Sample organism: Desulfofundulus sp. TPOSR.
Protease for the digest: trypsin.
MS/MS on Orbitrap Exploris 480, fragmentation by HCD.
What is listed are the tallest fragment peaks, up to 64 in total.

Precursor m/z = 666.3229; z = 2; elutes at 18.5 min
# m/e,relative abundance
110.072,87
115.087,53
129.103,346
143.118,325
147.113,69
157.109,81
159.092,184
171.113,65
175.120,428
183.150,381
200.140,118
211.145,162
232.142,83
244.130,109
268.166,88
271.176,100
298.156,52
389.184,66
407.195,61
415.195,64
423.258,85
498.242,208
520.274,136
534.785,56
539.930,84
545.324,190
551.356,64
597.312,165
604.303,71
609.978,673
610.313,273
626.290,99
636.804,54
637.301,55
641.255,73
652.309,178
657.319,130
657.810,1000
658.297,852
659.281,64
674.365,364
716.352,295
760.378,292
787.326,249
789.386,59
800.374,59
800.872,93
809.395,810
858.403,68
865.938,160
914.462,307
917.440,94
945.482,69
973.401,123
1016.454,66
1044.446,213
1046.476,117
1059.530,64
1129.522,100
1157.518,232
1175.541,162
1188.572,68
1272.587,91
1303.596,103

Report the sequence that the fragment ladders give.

Neutral precursor mass: 1330.631 Da, from m/z 666.3229 at charge 2+.

y fragments, read from the C-terminus, starting with one water and one proton (19.018):
y1 175.120: +156.102 = R
y ion 545.324: +370.204 = a gap, not read here
y ion 674.365: +129.041 = E
y ion 789.386: +115.021 = D
y ion 917.440: +128.054 = Q
y ion 1046.476: +129.036 = E
The last y ion falls 285.16 short of MH+, which corresponds to maybe E + R, or V + W; order not shown

Reading from the N-terminal end, the b series starts at a proton (1.007):
b ion 415.195: +414.188 = a gap, not read here
b ion 787.326: +372.131 = a gap, not read here
b ion 973.401: +186.075 = W
b ion 1044.446: +71.045 = A
b ion 1157.518: +113.072 = L/I
Whole peptide (MH+, less water) minus the last b ion: 156.11 = R

Together the steps give [285.16 Da]EQDEWALR, with each open stretch written as its mass. Read L as L or I.

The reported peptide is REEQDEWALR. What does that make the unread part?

Gap 285.16 -> RE (285.144)
Its calculated mass is 1330.627 Da, and the precursor gives 1330.631.

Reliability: high
Annotation: 157.109: y1-18 | 159.092: Imm-W | 175.120: y1 | 271.176: y2-17 | 415.195: b3 | 545.324: y4 | 641.255: b5-17 | 657.319: precursor-18(2+) | 657.810: precursor-17(2+) | 674.365: y5 | 787.326: b6 | 789.386: y6 | 917.440: y7 | 973.401: b7 | 1016.454: a8 | 1044.446: b8 | 1046.476: y8 | 1157.518: b9 | 1175.541: y9